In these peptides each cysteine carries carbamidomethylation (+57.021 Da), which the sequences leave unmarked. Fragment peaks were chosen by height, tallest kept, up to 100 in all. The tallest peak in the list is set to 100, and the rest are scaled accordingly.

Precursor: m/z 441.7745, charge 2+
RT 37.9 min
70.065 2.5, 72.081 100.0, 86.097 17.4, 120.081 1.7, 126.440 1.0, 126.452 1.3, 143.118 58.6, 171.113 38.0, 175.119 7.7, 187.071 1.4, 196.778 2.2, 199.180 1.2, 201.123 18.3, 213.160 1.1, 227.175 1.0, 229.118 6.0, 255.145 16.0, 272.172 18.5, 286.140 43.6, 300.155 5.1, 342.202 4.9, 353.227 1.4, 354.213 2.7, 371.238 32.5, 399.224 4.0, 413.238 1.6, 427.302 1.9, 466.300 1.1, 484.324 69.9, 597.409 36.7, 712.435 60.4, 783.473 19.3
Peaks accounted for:
- y1, 175.12
- y2, 272.17
- y3, 371.24
- y4, 484.32
- y5, 597.41
- y6, 712.44
- y7, 783.47
- b2, 171.11
- b3, 286.14
- b4, 399.22
- y2-NH3, 255.15
- y3-H2O, 353.23
- y3-NH3, 354.21
- a2, 143.12
- int AD, 187.07
- int II-CO, 199.18
- int DI-CO, 201.12
- int IV, 213.16
- int II, 227.18
- int DI, 229.12
- int ADI, 300.16
- int DII, 342.20
- int ADII, 413.24
- imm(P), 70.07
- imm(V), 72.08
- imm(L/I), 86.10
Proposed sequence: VADIIVPR
Confidence: very high
Lower-ranked matches: none
Modified residues: none | Formula: C40H71N11O11 | Share of listed intensity explained: 98% | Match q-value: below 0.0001 | Protein match: Uridine kinase (SMACR_07177, A0A8S8ZQK3) | Neutral mass: 881.534 Da | Stretches of unproven order: none

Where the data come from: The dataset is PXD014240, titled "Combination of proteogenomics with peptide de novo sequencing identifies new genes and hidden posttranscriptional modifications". Material from Sordaria macrospora was analysed. Sample conditions: strain: R19027 (wild type); genotype: wild type; genome: PRJNA391581; material: mycelium; time: 7 days; medium: BMM liquid medium; method: trypsin digestion, pH 8. Cleaved with trypsin.